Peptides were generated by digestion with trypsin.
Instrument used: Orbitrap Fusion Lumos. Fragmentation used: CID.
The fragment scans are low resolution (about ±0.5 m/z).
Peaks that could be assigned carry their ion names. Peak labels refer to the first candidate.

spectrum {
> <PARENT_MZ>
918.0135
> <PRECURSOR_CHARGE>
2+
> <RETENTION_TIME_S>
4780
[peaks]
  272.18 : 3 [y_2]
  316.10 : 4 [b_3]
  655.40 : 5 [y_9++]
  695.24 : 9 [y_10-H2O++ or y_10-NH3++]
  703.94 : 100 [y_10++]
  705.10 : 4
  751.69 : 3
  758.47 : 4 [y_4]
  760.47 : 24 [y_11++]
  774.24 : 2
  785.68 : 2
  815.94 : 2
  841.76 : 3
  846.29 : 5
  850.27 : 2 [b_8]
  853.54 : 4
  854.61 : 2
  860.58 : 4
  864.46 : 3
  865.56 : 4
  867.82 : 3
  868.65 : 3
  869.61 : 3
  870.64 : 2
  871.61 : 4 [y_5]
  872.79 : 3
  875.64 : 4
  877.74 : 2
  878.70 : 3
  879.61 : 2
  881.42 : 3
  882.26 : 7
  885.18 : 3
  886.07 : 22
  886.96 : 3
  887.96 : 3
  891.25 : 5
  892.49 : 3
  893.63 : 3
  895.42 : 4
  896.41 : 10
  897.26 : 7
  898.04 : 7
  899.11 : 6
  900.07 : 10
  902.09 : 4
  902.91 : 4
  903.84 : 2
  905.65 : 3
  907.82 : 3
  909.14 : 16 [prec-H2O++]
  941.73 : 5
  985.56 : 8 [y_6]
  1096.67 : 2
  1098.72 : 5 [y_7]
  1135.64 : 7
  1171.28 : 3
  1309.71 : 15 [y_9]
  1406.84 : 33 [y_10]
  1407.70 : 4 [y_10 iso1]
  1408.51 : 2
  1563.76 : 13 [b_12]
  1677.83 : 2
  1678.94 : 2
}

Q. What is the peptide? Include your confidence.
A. (ac)-SGELPPNINIK(tmt)EPR (99%)

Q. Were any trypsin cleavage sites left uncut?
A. 1 missed: after K11.